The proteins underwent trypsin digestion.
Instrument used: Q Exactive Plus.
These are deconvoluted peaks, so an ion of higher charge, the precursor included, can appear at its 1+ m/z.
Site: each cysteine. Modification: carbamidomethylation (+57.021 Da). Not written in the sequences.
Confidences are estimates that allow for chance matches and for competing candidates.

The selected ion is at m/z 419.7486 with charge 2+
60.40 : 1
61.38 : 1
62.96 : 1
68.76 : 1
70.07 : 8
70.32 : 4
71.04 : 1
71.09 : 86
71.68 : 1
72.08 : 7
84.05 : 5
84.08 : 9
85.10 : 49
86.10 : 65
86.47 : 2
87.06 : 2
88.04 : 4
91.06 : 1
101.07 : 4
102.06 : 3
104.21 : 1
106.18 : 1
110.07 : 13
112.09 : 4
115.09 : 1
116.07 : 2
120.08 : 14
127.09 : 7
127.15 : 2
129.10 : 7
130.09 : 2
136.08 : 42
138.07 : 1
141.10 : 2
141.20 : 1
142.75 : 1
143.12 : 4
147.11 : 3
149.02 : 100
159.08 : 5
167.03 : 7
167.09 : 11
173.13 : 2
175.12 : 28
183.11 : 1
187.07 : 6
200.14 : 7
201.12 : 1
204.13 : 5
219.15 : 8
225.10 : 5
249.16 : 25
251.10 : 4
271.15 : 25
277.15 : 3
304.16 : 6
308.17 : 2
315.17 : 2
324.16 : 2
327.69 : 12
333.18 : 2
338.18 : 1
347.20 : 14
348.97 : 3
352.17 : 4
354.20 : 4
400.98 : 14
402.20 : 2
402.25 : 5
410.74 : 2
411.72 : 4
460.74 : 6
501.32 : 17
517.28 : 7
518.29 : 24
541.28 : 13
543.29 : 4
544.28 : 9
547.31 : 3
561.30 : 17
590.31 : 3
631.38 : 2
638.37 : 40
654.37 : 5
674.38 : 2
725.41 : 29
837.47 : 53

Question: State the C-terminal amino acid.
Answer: R = arginine.

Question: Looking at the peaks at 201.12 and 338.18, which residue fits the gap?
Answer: A difference of 137.06 is observed; it matches histidine (H), residue mass 137.06.

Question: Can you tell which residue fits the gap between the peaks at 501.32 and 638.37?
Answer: The residue matching the gap of 137.05 is histidine (H), residue mass 137.06.

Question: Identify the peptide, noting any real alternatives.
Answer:
1. LSHVQVR (0.95)

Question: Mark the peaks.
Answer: 72.08 = imm(V), 84.05 = imm(Q-NH3), 86.10 = imm(L/I), 101.07 = imm(Q), 110.07 = imm(H), 112.09 = imm(R-NH3), 173.13 = a2, 175.12 = y1, 183.11 = b2-H2O, 201.12 = b2, 338.18 = b3, 354.20 = y6-H2O++, 402.25 = y3, 410.74 = parent-H2O++, 501.32 = y4, 638.37 = y5, 725.41 = y6

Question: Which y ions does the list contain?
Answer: y1, y3, y4, y5 and y6.

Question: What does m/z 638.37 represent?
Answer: The signal at m/z 638.37 is annotated y5: the last 5 residues (HVQVR), charge 1+.

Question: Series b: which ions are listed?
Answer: b2 and b3.

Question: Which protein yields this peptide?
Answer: Protein translocase subunit SecA (secA, Q9LCT3), residues 826 to 832.